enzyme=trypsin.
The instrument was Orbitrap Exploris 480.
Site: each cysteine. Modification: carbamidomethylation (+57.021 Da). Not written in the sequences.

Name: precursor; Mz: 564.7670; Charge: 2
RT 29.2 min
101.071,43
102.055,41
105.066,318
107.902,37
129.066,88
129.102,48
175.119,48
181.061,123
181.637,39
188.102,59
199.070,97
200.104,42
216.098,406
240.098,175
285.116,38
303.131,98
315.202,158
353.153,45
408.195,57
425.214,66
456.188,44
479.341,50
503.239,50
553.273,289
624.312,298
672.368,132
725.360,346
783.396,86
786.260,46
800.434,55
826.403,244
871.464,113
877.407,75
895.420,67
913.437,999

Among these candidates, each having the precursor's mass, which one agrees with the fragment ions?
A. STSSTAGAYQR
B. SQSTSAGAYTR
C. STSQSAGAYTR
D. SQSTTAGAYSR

(D)
b and y ions matched to peaks: 1 for A, 6 for B, 2 for C and 9 for D.

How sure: firm, 99%
Assigned peaks: immonium Q = 101.071, internal-AG = 129.066, y1+ = 175.119, a2+ = 188.102, b2-NH3+ = 199.070, internal-AGA = 200.104, b2+ = 216.098, b3-H2O+ = 285.116, b3+ = 303.131, y3+ = 425.214, y5+ = 553.273, y6+ = 624.312, y7+ = 725.360, y8+ = 826.403, y9-H2O+ = 895.420, y9+ = 913.437